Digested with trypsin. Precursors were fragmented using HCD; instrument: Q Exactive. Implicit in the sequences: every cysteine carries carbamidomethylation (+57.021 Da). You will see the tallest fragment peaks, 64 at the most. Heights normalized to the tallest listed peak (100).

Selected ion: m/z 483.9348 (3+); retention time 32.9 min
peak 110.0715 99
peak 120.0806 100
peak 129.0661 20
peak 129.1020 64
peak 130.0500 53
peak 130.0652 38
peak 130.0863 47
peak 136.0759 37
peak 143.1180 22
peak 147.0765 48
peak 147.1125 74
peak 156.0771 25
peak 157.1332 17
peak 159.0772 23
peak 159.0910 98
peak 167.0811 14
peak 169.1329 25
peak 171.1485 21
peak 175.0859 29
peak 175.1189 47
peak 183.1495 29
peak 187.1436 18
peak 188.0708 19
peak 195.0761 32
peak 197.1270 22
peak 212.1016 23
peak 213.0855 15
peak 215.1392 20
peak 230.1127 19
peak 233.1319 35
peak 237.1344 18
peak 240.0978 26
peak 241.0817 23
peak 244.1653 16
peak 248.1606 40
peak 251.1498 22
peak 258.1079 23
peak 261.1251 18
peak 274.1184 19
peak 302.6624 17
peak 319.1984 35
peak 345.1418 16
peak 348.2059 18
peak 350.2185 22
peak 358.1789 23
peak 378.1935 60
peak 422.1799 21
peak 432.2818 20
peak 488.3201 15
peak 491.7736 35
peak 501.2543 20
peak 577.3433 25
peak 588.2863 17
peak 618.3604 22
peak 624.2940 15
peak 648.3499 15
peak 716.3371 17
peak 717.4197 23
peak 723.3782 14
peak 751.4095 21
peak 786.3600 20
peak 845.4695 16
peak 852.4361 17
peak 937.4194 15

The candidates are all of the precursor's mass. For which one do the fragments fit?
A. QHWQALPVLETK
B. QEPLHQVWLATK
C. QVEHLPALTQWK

Best fit: B
Matches among the b and y ions: 2 for A, 8 for B and 1 for C.

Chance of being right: 0.99
Annotation:
110.0715	imm H
129.1020	y1-H2O
130.0863	y1-NH3
147.1125	y1
159.0910	imm W
230.1127	a2
240.0978	b2-H2O
241.0817	b2-NH3
248.1606	y2
258.1079	b2
319.1984	y3
358.1789	b6-H2O++
432.2818	y4
491.7736	y8++
618.3604	y5
716.3371	b6-NH3
717.4197	y6